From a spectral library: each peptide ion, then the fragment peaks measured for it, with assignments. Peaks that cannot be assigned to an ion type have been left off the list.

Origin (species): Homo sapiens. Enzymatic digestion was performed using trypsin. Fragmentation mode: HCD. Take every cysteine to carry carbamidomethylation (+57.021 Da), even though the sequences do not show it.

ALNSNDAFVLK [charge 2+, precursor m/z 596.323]
120.08 19 imm F
129.10 55 y1-H2O
130.09 42 y1-NH3
147.11 154 y1
157.13 999 a2
174.09 52 int. NS-CO
185.13 407 b2
202.08 86 int. NS
228.13 62 int. LN
242.19 22 y2-H2O
260.20 206 y2
299.17 79 b3
301.12 21 int. NDA
318.18 22 int. AFV
334.14 23 int. DAF
359.27 148 y3
386.20 23 b4
431.15 25 int. NSND
433.21 23 int. DAFV
448.18 32 int. NDAF
495.26 106 y9-H2O^2
495.75 78 y9-NH3^2
504.26 31 y9^2
506.34 134 y4
551.80 28 y10-H2O^2
552.29 29 y10-NH3^2
577.37 162 y5
598.25 19 b6-NH3
692.40 187 y6
789.42 21 y7-NH3
806.44 296 y7
875.47 29 y8-H2O
893.48 524 y8
989.51 67 y9-H2O
990.49 274 y9-NH3
1007.52 955 y9
1103.58 18 y10-NH3
Estimated confidence: 0.99

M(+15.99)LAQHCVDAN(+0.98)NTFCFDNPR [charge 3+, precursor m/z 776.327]
175.12 65 y1
216.10 62 int. NT
233.13 135 a2
261.13 96 b2
272.17 188 y2
308.11 47 int. FC
332.16 57 b3
386.22 184 y3
404.67 71 y6^2
486.21 110 b8^2
501.24 190 y4
579.24 69 b10^2
648.31 488 y5
677.78 192 b12-H2O^2
686.79 159 b12^2
808.34 999 y6
856.38 131 b7
955.41 626 y7
971.41 126 b8
1042.45 119 b9
1056.46 144 y8
1157.47 209 b10
1170.50 63 y9
1271.52 90 b11
1354.56 67 b12-H2O
1372.56 58 b12
Estimated confidence: 0.99

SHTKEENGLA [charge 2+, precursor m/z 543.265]
143.12 96 int. GL-CO
171.11 124 int. GL
197.10 74 a2
203.14 174 y2
225.10 999 b2
285.16 82 int. NGL
326.15 127 b3
433.19 258 b8-H2O^2
433.69 262 b8-NH3^2
442.20 287 b8^2
489.74 278 b9-H2O^2
490.23 342 b9-NH3^2
498.74 322 b9^2
534.26 569 p-H2O^2
565.27 76 b5-H2O
583.28 91 b5
712.33 198 b6
760.38 119 y7
826.37 143 b7
843.42 78 y8-H2O
861.43 539 y8
865.38 153 b8-H2O
866.37 193 b8-NH3
883.39 573 b8
Estimated confidence: 0.99

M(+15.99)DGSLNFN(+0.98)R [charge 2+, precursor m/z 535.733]
175.12 472 y1
199.07 135 b2-CH4SO
263.07 407 b2
290.15 153 y2
320.09 100 b3
389.11 92 b4-H2O
407.12 77 b4
437.22 322 y3
503.73 282 p-CH4SO^2
526.73 108 p-H2O^2
527.22 127 p-NH3^2
551.26 769 y4
664.34 473 y5
751.37 375 y6
808.40 999 y7
923.42 439 y8
Estimated confidence: 0.99